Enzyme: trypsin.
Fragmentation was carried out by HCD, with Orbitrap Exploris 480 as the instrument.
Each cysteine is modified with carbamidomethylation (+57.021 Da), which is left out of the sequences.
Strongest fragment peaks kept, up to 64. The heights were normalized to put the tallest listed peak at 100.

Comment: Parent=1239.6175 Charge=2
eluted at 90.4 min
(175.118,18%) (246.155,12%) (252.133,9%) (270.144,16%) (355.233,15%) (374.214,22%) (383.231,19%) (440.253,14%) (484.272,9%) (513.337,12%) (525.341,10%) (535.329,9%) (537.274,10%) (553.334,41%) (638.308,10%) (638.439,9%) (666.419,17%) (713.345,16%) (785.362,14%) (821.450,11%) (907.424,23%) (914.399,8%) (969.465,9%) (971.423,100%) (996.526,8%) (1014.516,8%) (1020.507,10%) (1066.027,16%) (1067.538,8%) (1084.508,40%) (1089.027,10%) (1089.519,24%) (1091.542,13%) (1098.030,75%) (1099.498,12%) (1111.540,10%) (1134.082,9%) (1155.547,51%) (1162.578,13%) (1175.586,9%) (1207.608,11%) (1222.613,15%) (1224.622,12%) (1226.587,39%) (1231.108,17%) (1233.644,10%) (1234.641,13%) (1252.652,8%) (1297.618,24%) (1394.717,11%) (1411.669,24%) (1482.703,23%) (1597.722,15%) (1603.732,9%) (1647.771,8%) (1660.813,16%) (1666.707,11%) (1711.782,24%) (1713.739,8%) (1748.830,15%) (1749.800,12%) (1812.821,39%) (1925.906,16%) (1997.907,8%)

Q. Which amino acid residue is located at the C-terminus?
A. Arginine, R.

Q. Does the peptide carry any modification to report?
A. Yes, it bears oxidation on M19.

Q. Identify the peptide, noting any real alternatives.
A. LGIPTALTNDANAAAIGEM(ox)TYGAAR
Certainty: 0.99
Next best: n/a

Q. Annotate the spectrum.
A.
971.42 → y9
1098.03 → y22²⁺
1155.55 → y11
553.33 → b6
1084.51 → y10
1226.59 → y12
1812.82 → y18
1711.78 → y17
1297.62 → y13
1089.52 → y22-NH3²⁺
1411.67 → y14
1482.70 → y15
907.42 → y9-CH4SO
374.21 → y4
383.23 → IPTA internal
175.12 → y1
666.42 → b7
1231.11 → precursor-NH3²⁺
270.14 → PTA internal
1925.91 → y19
1066.03 → y22-CH4SO²⁺
1597.72 → y16
785.36 → y7
1091.54 → y11-CH4SO
1162.58 → y12-CH4SO
1234.64 → b13-H2O
246.16 → y2
1394.72 → b15
525.34 → a6
1089.03 → y22-H2O²⁺
537.27 → y5
1020.51 → y10-CH4SO
535.33 → b6-H2O
252.13 → PTA-H2O internal
484.27 → PTALT internal
1647.77 → y17-CH4SO
914.40 → y8
1252.65 → b13
996.53 → b10

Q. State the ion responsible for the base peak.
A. The identity of the m/z 971.423 peak is y9: the last 9 residues (GEMTYGAAR), charge 1+.